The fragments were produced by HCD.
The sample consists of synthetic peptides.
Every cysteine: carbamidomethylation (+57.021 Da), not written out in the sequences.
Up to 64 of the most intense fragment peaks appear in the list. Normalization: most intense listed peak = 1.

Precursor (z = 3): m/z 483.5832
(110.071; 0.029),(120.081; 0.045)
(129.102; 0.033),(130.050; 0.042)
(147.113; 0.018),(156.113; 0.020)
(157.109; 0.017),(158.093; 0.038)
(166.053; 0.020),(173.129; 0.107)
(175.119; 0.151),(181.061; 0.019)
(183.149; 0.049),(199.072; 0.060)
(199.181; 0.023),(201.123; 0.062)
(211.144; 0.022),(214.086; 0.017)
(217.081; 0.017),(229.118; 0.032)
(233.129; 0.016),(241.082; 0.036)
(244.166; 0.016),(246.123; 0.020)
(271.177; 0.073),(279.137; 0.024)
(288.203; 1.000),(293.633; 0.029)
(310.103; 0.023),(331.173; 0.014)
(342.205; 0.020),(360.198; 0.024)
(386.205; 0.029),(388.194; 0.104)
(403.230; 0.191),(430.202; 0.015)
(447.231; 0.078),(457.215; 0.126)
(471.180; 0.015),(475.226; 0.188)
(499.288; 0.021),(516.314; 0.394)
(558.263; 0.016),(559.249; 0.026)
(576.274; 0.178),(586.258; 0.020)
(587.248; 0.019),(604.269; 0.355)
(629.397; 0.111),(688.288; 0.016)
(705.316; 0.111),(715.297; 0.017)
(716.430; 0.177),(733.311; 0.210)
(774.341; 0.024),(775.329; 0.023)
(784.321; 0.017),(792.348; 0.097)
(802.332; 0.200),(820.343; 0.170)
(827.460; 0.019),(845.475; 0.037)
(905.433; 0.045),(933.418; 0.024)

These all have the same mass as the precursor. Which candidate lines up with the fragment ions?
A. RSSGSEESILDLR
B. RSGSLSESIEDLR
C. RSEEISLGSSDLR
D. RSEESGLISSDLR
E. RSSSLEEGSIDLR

The answer is A.

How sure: secure
Marked peaks:
mz,ion
175.119,y1
288.203,y2
403.230,y3
516.314,y4
629.397,y5
716.430,y6
845.475,y7
331.173,b3
388.194,b4
475.226,b5
604.269,b6
733.311,b7
820.343,b8
933.418,b9
157.109,y1-H2O
158.093,y1-NH3
271.177,y2-NH3
386.205,y3-NH3
499.288,y4-NH3
827.460,y7-H2O
457.215,b5-H2O
586.258,b6-H2O
587.248,b6-NH3
293.633,b6-H2O++
715.297,b7-H2O
802.332,b8-H2O
360.198,a4
447.231,a5
576.274,a6
705.316,a7
792.348,a8
905.433,a9
173.129,int. SI-CO
199.072,int. SE-H2O
201.123,int. SI
217.081,int. SE
229.118,int. LD
342.205,int. ILD